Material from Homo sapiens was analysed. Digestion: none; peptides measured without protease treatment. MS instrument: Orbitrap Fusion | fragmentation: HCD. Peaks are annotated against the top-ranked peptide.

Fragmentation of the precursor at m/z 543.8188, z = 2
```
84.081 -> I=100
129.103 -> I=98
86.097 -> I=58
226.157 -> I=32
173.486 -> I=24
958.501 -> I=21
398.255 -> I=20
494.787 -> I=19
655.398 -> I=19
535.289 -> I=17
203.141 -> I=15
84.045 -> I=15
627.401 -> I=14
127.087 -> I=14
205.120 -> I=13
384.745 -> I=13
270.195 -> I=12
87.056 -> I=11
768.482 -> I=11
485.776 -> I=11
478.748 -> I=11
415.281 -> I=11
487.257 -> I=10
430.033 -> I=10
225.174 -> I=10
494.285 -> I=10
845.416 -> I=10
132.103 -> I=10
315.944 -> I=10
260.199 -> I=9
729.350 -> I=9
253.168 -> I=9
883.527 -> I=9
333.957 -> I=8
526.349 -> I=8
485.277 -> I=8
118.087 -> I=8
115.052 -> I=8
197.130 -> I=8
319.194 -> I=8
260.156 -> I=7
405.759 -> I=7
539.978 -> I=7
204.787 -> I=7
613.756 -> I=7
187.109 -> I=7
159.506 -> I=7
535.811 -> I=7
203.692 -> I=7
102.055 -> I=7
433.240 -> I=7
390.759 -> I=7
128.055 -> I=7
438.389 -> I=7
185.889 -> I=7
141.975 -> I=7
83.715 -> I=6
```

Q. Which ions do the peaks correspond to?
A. 118.087 (y1+); 205.120 (y2+); 270.195 (b2+); 398.255 (b3+); 526.349 (b4+); 655.398 (b5+); 768.482 (b6+); 384.745 (b6++); 485.277 (b8++); 187.109 (y2-H2O+); 253.168 (b2-NH3+); 319.194 (b5-H2O++); 627.401 (a5+); 84.045 (imm E-H2O); 84.081 (imm K-NH3); 86.097 (imm L/I); 87.056 (imm N); 102.055 (imm E)

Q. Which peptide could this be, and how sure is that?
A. RLQKELNSV - confident, 98%

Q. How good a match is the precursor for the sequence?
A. Theoretical m/z 543.8169; mass error +3.4 ppm.